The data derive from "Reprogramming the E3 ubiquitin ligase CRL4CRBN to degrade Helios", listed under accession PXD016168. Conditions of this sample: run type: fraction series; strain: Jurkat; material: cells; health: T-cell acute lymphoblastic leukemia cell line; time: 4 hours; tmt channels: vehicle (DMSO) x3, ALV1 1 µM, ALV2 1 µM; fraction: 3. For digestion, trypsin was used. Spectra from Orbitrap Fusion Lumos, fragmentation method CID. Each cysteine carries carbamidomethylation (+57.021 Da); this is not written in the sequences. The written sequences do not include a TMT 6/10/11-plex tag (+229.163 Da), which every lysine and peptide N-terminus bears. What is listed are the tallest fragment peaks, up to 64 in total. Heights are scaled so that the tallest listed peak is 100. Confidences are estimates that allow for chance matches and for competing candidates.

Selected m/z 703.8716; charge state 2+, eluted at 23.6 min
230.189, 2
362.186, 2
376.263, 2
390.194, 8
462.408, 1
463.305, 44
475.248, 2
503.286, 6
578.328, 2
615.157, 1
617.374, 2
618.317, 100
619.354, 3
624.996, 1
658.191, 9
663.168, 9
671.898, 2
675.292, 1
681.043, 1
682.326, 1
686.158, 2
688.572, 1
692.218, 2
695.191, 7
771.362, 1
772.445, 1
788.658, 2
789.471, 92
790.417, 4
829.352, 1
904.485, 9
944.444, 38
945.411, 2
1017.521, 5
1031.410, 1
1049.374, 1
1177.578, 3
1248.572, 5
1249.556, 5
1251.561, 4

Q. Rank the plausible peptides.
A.
#1 CIDPNDSK: 0.99

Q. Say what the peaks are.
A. 376.263 y1; 390.194 b1; 463.305 y2; 503.286 b2; 578.328 y3; 618.317 b3; 904.485 y6; 944.444 b6; 1017.521 y7

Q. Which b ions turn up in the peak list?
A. b1, b2, b3 and b6.